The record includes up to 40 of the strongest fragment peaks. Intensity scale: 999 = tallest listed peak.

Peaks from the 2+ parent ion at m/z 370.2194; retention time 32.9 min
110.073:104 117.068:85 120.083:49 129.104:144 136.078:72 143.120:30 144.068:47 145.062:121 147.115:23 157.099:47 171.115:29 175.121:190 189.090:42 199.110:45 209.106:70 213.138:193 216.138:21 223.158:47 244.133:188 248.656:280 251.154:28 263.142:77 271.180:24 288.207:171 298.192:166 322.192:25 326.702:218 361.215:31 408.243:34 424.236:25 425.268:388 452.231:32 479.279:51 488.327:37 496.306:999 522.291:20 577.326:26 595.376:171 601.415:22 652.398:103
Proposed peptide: SGVAHIR (99%)
PTMs: none; Mass error: +14.3 ppm; Matched intensity: 85%; Bond coverage: 6 of 6; Protein's organism: Carnobacterium divergens; Specificity: one end was not made by the enzyme; Stretches of unproven order: none
Peak annotations: 110.073: immonium H, 117.068: a2, 129.104: int. GV-CO, 143.120: int. VA-CO, 145.062: b2, 157.099: int. GV, 171.115: int. VA, 175.121: y1, 209.106: int. AH, 216.138: a3, 223.158: int. HI-CO, 244.133: b3, 248.656: y4++, 251.154: int. HI, 271.180: y2-NH3, 288.207: y2, 298.192: y5++, 322.192: int. AHI, 326.702: y6++, 361.215: parent-H2O++, 408.243: y3-NH3, 424.236: a5, 425.268: y3, 452.231: b5, 479.279: y4-NH3, 496.306: y4, 595.376: y5, 652.398: y6

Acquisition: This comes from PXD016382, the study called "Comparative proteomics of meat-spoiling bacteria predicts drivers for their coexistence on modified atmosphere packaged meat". Sample conditions: material: bacterial cells; medium: meat simulation medium; time: exponential growth phase. Protein cleavage by trypsin. MS/MS on Q Exactive HF-X, fragmentation by HCD.